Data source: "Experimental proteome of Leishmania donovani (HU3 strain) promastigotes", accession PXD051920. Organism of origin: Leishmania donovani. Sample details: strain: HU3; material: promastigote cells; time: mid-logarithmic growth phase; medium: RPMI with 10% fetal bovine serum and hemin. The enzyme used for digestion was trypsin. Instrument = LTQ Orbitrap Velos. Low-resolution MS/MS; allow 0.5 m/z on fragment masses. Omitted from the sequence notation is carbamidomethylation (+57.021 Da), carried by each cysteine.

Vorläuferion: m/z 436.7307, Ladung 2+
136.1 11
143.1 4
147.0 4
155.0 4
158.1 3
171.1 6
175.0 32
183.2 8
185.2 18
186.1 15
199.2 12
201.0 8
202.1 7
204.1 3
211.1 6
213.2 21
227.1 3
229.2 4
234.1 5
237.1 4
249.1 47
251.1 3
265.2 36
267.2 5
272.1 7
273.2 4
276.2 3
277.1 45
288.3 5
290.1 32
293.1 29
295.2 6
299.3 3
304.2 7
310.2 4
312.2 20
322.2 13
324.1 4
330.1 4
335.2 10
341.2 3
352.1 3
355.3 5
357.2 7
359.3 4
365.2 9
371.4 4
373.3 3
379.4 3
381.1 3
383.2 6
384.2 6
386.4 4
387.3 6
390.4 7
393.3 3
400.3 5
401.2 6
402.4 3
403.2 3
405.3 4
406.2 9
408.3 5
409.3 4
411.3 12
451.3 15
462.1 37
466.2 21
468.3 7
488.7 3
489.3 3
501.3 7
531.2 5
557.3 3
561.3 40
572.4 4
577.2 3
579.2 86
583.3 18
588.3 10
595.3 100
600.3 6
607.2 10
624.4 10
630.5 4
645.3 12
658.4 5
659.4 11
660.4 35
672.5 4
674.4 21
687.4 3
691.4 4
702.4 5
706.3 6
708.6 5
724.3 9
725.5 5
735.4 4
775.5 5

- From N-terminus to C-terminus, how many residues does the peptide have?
  The peptide is 8 residues long.

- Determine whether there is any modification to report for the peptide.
  Modifications to report: none.

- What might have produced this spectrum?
  TPLVGDDR
P(correct): 99%

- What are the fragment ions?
  175.0,y1
290.1,y2
462.1,y4
561.3,y5
674.4,y6
199.2,b2
312.2,b3
411.3,b4
468.3,b5
583.3,b6
158.1,y1-NH3
393.3,b4-H2O
171.1,a2

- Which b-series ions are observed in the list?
  b2, b3, b4, b5 and b6.

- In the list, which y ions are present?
  y1, y2, y4, y5 and y6.

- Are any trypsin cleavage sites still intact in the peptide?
  The peptide contains none.